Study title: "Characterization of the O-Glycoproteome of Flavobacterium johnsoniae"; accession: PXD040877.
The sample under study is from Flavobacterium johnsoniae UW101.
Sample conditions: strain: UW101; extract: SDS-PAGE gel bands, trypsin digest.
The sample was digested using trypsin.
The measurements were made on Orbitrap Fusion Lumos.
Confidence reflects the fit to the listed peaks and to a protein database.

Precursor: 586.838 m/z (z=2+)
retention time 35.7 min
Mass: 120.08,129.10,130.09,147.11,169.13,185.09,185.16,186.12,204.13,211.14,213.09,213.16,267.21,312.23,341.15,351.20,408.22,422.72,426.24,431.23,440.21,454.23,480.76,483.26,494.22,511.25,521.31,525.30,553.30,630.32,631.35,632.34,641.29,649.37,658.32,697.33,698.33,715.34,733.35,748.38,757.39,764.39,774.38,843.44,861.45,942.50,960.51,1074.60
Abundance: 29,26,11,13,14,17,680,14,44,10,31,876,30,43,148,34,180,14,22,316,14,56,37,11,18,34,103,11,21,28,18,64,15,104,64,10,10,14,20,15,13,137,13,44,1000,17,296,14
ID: VIVPDQIGFGK (99%)
Share of listed intensity explained: 94%
Source protein: Peptidase family S33-like protein (Fjoh_2626, A5FGM2)
Protein's organism: Flavobacterium johnsoniae
Peaks accounted for: imm F (120.08); y(1)-H2O (129.10); y(1)-NH3 (130.09); y(1) (147.11); PD-CO internal (185.09); a(2) (185.16); y(2)-H2O (186.12); y(2) (204.13); PD internal (213.09); b(2) (213.16); b(3) (312.23); PDQ internal (341.15); y(3) (351.20); y(4) (408.22); y(8)-NH3^2+ (422.72); y(8)^2+ (431.23); VPDQ internal (440.21); PDQI internal (454.23); y(9)^2+ (480.76); PDQIG internal (511.25); y(5) (521.31); y(6)-NH3 (632.34); y(6) (649.37); PDQIGF internal (658.32); y(7) (764.39); y(8)-H2O (843.44); y(8) (861.45); y(9)-H2O (942.50); y(9) (960.51)